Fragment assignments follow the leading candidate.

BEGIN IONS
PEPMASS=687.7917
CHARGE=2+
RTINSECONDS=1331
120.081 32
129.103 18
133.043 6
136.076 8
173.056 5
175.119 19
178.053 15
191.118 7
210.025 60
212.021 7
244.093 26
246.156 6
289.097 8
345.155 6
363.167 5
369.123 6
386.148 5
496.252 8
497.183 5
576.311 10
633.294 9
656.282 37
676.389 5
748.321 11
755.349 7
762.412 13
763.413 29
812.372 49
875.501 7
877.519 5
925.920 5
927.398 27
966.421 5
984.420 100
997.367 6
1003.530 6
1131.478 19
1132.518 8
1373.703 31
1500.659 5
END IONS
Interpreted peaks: immonium F 120.081, immonium C(cam) 133.043, immonium Y 136.076, b2 173.056, y1 175.119, b3 244.093, y2 246.156, y4 496.252, y5 656.282, y6 755.349, y7 812.372, y8 927.398, y9 984.420, y10 1131.478
Top candidate: GDAFGDGVC[+57.0215]SYAR
Reliability: 0.99
Molecular formula: C57H83N17O21S; Calculated monoisotopic mass: 1373.5670 Da; Precursor error: +1.3 ppm; Matched intensity: 54%; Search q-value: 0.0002; Measured neutral mass: 1373.569 Da

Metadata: Source organism: Acanthamoeba castellanii str. Neff. The sample: strain: Neff; material: purified mature cyst walls. Enzyme: trypsin.